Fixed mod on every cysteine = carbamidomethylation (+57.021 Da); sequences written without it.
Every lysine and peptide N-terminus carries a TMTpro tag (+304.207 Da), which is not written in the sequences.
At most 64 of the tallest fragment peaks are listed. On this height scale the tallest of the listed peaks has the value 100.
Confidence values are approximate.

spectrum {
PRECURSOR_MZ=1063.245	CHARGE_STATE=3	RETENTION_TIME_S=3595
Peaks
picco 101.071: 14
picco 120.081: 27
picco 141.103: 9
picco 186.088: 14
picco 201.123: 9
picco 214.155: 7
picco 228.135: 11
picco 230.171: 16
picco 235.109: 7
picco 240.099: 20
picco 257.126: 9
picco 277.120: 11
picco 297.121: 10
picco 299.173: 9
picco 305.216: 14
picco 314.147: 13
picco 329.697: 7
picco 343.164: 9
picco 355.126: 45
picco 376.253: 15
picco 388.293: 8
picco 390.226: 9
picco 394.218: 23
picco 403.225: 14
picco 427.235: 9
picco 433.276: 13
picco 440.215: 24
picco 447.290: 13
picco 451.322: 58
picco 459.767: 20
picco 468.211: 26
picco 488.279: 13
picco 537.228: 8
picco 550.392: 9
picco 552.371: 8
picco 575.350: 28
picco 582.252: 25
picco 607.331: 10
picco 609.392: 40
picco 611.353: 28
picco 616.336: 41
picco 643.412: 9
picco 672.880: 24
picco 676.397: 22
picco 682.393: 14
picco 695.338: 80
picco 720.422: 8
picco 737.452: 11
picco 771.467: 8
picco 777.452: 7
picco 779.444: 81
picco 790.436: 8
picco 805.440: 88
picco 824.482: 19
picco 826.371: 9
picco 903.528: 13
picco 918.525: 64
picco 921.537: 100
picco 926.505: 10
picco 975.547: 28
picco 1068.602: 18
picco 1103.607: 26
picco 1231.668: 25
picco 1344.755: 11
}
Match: AAQTELGQQILADFEEAFPSQGTK (fairly confident)
Mods: only the fixed ones; Source protein: Vacuolar protein sorting-associated protein 53 homolog (Vps53, Q8CCB4); Protein positions: 206-229; Organism: Mus musculus; Measured neutral mass: 3186.713 Da; Stretches of unproven order: L11-A17
Fragment ions: imm. Q at 101.07; imm. F at 120.08; int. GQ at 186.09; int. QQ at 257.13; int. FE at 277.12; int. LGQ at 299.17; cleaved tag at 305.22; int. GQQ at 314.15; b1 at 376.25; int. LGQQ at 427.24; b2 at 447.29; y1 at 451.32; y2 at 552.37; b3 at 575.35; y3 at 609.39; b4 at 676.40; y4-NH3 at 720.42; y4 at 737.45; b5 at 805.44; y5 at 824.48; y6-H2O at 903.53; b6 at 918.53; y6 at 921.54; b7 at 975.55; y7 at 1068.60; b8 at 1103.61; b9 at 1231.67; b10 at 1344.76

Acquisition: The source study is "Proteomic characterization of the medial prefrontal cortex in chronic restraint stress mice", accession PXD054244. The material is from Mus musculus. The sample: material: medial prefrontal cortex. Digestion protease: trypsin. What were the spectra measured on? Orbitrap Fusion Lumos.